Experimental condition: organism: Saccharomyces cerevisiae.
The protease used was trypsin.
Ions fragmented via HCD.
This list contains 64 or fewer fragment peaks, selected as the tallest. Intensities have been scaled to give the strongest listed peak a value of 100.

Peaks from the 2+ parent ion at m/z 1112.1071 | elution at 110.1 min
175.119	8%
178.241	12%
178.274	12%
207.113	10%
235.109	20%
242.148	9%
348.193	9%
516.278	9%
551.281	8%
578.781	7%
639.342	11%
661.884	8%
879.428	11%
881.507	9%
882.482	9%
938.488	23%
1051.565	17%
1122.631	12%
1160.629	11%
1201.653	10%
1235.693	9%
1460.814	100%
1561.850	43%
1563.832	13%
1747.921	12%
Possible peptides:
1. SFLQSVTPQLALGLETLYSR (0.99)
Calculated mass: 2222.1947 Da
Share of listed intensity explained: 67%
Cleavages seen: 10 of 19
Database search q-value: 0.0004
Neutral mass: 2222.200 Da
Peaks accounted for:
m/z 1460.814: y13
m/z 1561.850: y14
m/z 938.488: y8
m/z 235.109: b2
m/z 1051.565: y9
m/z 1122.631: y10
m/z 639.342: y5
m/z 207.113: a2
m/z 1235.693: y11
m/z 348.193: b3
m/z 242.148: internal LQ
m/z 175.119: y1